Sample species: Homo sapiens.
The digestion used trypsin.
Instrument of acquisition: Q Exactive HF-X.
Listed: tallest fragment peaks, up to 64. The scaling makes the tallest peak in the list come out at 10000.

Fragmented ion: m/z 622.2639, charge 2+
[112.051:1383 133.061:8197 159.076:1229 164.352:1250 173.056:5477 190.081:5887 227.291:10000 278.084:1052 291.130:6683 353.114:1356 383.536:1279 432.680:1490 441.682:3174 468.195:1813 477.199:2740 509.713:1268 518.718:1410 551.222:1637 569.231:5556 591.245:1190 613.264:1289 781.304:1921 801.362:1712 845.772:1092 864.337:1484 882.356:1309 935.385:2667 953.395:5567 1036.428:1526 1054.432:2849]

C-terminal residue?
It is asparagine (N).

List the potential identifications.
#1 GSHTDAPDTATGN - confident, 99%

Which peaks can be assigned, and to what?
y1 (133.061) | y3 (291.130) | y2 (190.081) | b10 (953.395) | b6 (569.231) | y2-NH3 (173.056) | b9++ (441.682) | b11 (1054.432) | b10++ (477.199) | b10-H2O (935.385) | b8 (781.304) | b10-H2O++ (468.195) | b6-H2O (551.222) | b11-H2O (1036.428) | b9-H2O++ (432.680) | b9-H2O (864.337) | b11-H2O++ (518.718) | b9 (882.356) | p-H2O++ (613.264) | internal TG (159.076)

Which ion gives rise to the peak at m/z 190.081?
It is y2 at m/z 190.081: the last 2 residues (GN), charge 1+.

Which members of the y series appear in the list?
y1, y2 and y3.

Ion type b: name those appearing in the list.
b6, b8, b9, b10 and b11.